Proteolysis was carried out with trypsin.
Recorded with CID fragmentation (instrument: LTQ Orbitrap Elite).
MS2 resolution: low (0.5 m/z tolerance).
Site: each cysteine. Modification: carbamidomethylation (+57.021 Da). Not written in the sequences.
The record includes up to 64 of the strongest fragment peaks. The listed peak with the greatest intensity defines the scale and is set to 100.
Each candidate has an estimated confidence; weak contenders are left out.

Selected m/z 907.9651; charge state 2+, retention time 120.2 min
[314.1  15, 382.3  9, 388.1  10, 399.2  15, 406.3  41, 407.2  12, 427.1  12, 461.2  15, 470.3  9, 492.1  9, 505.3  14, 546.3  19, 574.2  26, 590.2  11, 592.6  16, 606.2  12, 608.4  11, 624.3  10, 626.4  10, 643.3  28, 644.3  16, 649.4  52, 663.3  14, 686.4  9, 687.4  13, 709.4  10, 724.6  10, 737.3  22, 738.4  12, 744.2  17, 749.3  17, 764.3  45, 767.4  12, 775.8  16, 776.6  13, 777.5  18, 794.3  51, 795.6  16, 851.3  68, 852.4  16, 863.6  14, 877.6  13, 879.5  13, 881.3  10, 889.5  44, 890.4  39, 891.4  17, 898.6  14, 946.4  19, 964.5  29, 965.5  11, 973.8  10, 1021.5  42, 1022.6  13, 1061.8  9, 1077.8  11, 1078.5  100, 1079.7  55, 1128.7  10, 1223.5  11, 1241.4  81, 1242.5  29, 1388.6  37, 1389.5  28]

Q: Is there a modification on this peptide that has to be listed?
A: None to report.

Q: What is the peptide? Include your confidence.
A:
  LEALFYGLGSDGSVSATK - 0.99

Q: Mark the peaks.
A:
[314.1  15 b(3), 382.3  9 ?, 388.1  10 y(4)-H2O, 399.2  15 a(4), 406.3  41 y(4), 407.2  12 y(4) M+1, 427.1  12 b(4), 461.2  15 ?, 470.3  9 ?, 492.1  9 ?, 505.3  14 y(5), 546.3  19 a(5), 574.2  26 b(5), 590.2  11 ?, 592.6  16 ?, 606.2  12 ?, 608.4  11 ?, 624.3  10 ?, 626.4  10 ?, 643.3  28 ?, 644.3  16 ?, 649.4  52 y(7), 663.3  14 ?, 686.4  9 ?, 687.4  13 ?, 709.4  10 a(6), 724.6  10 ?, 737.3  22 b(6), 738.4  12 b(6) M+1, 744.2  17 ?, 749.3  17 ?, 764.3  45 y(8), 767.4  12 ?, 775.8  16 ?, 776.6  13 ?, 777.5  18 ?, 794.3  51 b(7), 795.6  16 ?, 851.3  68 y(9), 852.4  16 y(9) M+1, 863.6  14 ?, 877.6  13 ?, 879.5  13 a(8), 881.3  10 ?, 889.5  44 b(8)-H2O, 890.4  39 ?, 891.4  17 ?, 898.6  14 ?, 946.4  19 b(9)-H2O, 964.5  29 b(9), 965.5  11 b(9) M+1, 973.8  10 ?, 1021.5  42 y(11), 1022.6  13 y(11) M+1, 1061.8  9 ?, 1077.8  11 ?, 1078.5  100 y(12), 1079.7  55 y(12) M+1, 1128.7  10 ?, 1223.5  11 b(12), 1241.4  81 y(13), 1242.5  29 y(13) M+1, 1388.6  37 y(14), 1389.5  28 y(14) M+1]

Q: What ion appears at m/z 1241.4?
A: The peak at m/z 1241.4 is assigned to y(13), which represents the last 13 residues (YGLGSDGSVSATK), charge 1+.

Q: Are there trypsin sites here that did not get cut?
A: No, none.

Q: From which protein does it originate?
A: Probable pyruvate-flavodoxin oxidoreductase (ydbK, P52647), residues 418 to 435.